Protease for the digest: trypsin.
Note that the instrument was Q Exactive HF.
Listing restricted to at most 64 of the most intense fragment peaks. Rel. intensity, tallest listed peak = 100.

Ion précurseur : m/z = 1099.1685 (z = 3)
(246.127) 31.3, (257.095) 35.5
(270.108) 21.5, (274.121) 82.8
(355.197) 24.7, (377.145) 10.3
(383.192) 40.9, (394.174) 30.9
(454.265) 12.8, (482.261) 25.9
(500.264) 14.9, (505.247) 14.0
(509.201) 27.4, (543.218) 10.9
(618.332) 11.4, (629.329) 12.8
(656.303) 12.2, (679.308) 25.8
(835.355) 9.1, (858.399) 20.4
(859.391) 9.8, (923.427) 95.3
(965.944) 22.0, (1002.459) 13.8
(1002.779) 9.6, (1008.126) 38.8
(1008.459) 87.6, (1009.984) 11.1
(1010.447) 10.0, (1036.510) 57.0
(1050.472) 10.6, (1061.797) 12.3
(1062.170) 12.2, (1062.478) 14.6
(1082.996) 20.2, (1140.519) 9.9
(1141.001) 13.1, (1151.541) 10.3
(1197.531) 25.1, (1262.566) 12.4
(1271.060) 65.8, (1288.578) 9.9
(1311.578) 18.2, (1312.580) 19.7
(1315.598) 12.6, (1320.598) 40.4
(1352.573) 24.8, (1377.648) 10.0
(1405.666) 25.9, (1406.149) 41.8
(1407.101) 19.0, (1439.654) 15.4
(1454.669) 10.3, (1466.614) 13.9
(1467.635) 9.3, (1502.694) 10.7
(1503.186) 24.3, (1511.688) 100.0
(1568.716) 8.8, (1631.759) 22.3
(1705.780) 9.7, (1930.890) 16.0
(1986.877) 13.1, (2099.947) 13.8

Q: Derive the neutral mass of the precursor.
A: Neutral mass = 3 × (m/z − 1.00728) = 3294.484 Da.

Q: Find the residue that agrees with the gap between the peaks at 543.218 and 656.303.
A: A residue mass of 113.084, that of leucine or isoleucine (L/I), matches the observed gap of 113.085.

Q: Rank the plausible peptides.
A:
1) LC(+57.02)PDGLVFNDFSPQHEKC(+57.02)DLPFGIDC(+57.02)SK 0.99

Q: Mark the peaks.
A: 394.174 is y(3); 509.201 is y(4); 679.308 is y(6); 923.427 is y(8); 1036.510 is y(9); 1151.541 is y(10); 1311.578 is y(11); 1439.654 is y(12); 1568.716 is y(13); 1705.780 is y(14); 1930.890 is y(16); 965.944 is y(16)++; 1082.996 is y(18)++; 1140.519 is y(19)++; 1197.531 is y(20)++; 1271.060 is y(21)++; 1320.598 is y(22)++; 1405.666 is y(24)++; 1511.688 is y(26)++; 1008.126 is y(26)+++; 274.121 is b(2); 543.218 is b(5); 656.303 is b(6); 377.145 is y(3)-NH3; 1262.566 is y(21)-NH3++; 1454.669 is y(25)-NH3++; 1502.694 is y(26)-H2O++; 1503.186 is y(26)-NH3++; 246.127 is a(2); 270.108 is int(PDG); 383.192 is int(PDGL); 482.261 is int(PDGLV); 629.329 is int(PDGLVF); 1008.459 is y(26)+++ M+1; 1312.580 is y(11) M+1